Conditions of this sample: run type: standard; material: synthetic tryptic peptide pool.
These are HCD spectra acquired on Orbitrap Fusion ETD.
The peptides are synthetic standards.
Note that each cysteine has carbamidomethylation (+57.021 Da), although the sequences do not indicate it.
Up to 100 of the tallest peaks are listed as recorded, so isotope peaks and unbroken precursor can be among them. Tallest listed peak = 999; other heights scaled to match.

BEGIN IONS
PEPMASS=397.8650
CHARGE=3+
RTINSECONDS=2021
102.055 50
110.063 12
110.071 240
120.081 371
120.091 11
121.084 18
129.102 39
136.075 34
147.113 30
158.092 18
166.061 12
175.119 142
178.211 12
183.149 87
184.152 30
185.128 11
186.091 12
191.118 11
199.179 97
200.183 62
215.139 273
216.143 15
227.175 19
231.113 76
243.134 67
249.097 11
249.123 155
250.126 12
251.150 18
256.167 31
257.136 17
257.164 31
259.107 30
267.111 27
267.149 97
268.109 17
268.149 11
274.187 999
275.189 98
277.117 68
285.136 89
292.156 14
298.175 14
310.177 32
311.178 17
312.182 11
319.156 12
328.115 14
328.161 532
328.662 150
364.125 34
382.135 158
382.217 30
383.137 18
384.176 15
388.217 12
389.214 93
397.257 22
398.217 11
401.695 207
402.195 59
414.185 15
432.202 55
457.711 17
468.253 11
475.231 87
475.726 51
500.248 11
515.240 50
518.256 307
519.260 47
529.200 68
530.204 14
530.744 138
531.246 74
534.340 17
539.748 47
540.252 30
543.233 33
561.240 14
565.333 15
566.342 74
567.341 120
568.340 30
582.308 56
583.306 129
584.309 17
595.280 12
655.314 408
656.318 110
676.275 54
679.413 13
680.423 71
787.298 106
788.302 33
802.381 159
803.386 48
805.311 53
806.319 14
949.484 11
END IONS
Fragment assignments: 175.119 = y(1), 274.187 = y(2), 389.214 = y(3), 518.256 = y(4), 655.314 = y(5), 328.161 = y(5)(2+), 802.381 = y(6), 401.695 = y(6)(2+), 475.231 = y(7)(2+), 539.748 = y(8)(2+), 243.134 = b(2), 158.092 = y(1)-17, 500.248 = y(4)-18, 319.156 = y(5)-18(2+), 530.744 = y(8)-18(2+), 215.139 = a(2), 249.097 = HE-18 internal, 249.123 = EF-28 internal, 257.136 = FH-28 internal, 259.107 = EF-18 internal, 267.111 = HE internal, 277.117 = EF internal, 285.136 = FH internal, 364.125 = HED-18 internal, 382.135 = HED internal, 432.202 = FFH internal, 529.200 = FHED internal, 561.240 = EFFH internal, 102.055 = immonium E, 110.071 = immonium H, 120.081 = immonium F, 121.084 = immonium F+i, 216.143 = a(2)+i, 250.126 = EF-28 internal+i, 275.189 = y(2)+i, 328.662 = y(5)(2+)+i, 383.137 = HED internal+i, 402.195 = y(6)(2+)+i, 475.726 = y(7)(2+)+i, 519.260 = y(4)+i, 530.204 = FHED internal+i, 531.246 = y(8)-18(2+)+i, 540.252 = y(8)(2+)+i, 656.318 = y(5)+i, 803.386 = y(6)+i
Suggested sequence: LEFFHEDVR (prob. 99%)
Molecular formula: C55H78N14O16; Precursor error: +1.0 ppm; Share of listed intensity explained: 75%; Backbone bonds with an ion: 8 of 8; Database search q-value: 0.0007; Precursor neutral mass: 1190.573 Da; Order taken from the database: none